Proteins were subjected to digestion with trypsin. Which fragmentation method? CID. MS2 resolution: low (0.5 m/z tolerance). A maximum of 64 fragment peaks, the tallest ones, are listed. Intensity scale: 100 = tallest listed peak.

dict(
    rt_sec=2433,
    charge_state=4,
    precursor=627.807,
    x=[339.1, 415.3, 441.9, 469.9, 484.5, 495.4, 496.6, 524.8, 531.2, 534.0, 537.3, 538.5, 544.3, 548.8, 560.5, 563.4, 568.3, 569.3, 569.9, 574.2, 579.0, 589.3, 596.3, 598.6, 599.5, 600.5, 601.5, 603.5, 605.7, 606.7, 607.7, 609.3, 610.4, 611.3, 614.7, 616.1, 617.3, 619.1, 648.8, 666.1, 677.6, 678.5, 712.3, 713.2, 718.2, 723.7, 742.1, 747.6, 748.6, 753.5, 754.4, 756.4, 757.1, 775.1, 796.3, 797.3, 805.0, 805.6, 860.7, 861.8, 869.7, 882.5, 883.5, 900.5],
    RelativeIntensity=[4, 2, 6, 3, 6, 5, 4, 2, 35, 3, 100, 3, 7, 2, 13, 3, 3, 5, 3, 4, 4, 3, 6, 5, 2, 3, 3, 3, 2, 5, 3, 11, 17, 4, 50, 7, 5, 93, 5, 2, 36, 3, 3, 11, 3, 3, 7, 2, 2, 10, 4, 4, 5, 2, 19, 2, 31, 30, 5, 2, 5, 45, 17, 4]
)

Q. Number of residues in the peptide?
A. Peptide length = 23 residues.

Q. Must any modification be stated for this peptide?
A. None.

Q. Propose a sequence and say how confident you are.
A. {"EGVAREEEPSAGTVEFPERGYAK": "99%"}

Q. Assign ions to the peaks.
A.
- y15+++, 537.3
- y12++, 677.6
- y13++, 713.2
- b7-H2O, 753.5
- b7-H2O 13C, 754.4
- y15-H2O++ or y15-NH3++, 796.3
- y15++, 805.0
- b8-H2O, 882.5
- b8-H2O 13C, 883.5
- b8, 900.5